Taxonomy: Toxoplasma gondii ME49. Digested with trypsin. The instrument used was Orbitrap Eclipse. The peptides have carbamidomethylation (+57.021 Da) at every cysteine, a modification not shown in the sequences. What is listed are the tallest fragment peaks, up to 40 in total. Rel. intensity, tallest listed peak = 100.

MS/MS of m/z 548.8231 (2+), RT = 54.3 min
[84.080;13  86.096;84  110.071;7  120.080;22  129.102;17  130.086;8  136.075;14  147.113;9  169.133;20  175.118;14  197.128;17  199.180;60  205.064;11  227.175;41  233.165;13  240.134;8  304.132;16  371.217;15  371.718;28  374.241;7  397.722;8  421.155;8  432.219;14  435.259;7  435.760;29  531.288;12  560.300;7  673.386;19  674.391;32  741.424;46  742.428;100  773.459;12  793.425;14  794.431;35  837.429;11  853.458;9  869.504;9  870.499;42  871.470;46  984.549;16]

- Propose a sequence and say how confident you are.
  ILEPLVQER
Conf.: 99%

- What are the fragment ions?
  86.096 is imm L/I, 175.118 is y1, 199.180 is a2, 227.175 is b2, 371.217 is y6 2+, 432.219 is y3, 435.259 is b4-H2O, 531.288 is y4, 741.424 is y6

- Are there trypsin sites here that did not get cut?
  Zero missed sites.

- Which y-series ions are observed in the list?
  y1, y3, y4 and y6.

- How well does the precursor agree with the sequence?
  The theoretical value, m/z 548.8217, yields a relative error of +2.6 ppm.

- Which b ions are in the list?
  b2.